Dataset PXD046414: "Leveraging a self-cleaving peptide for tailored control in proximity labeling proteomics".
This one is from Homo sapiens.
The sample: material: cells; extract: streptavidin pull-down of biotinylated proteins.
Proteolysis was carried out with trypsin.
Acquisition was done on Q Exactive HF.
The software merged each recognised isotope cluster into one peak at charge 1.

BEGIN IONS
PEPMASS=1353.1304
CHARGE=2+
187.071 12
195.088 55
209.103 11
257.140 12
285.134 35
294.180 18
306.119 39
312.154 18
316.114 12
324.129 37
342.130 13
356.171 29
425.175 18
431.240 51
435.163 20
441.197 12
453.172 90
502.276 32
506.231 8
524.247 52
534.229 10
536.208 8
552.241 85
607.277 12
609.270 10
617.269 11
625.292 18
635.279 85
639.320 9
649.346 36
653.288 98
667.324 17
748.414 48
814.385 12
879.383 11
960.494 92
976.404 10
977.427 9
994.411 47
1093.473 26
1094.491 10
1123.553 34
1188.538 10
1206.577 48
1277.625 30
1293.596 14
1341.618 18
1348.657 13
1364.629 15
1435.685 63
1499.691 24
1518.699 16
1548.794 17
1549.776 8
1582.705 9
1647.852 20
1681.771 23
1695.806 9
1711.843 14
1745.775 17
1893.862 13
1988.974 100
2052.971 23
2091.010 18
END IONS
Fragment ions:
| m/z | ion |
|---|---|
| 187.071 | int GE |
| 195.088 | b2 |
| 209.103 | int AH |
| 257.140 | int HF-CO |
| 285.134 | int HF |
| 294.180 | y2 |
| 306.119 | b3-H2O |
| 312.154 | int PDV |
| 316.114 | int GEE |
| 324.129 | b3 |
| 342.130 | int PED |
| 356.171 | int FAH |
| 425.175 | a4 |
| 431.240 | y3 |
| 435.163 | b4-H2O |
| 441.197 | int PEDV |
| 453.172 | b4 |
| 502.276 | y4 |
| 524.247 | a5 |
| 534.229 | b5-H2O |
| 552.241 | b5 |
| 625.292 | a6 |
| 635.279 | b6-H2O |
| 649.346 | y5 |
| 653.288 | b6 |
| 667.324 | int PDVFAH |
| 748.414 | y6 |
| 879.383 | b8 |
| 960.494 | y8 |
| 976.404 | b9-H2O |
| 994.411 | b9 |
| 1093.473 | b10 |
| 1123.553 | y9 |
| 1277.625 | y11-CH4SO |
| 1293.596 | b12 |
| 1341.618 | y11 |
| 1364.629 | b13 |
| 1499.691 | y13 |
| 1518.699 | b15-CH4SO |
| 1582.705 | b15 |
| 1647.852 | y15-CH4SO |
| 1681.771 | b16-CH4SO |
| 1711.843 | y15 |
| 1745.775 | b16 |
| 1988.974 | y18-CH4SO |
| 2052.971 | y18 |
Proposed sequence: HGEEVTPEDVLSAAM[+15.9949]YPDVFAHFK [0.99]
Formula: C122H177N29O39S
Error: -0.6 ppm
Explained intensity: 84%
Cleavages seen: 18 of 23
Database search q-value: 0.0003
Source protein: Pyruvate carboxylase, mitochondrial (PC, P11498)
Protein's organism: Homo sapiens
Precursor neutral mass: 2704.246 Da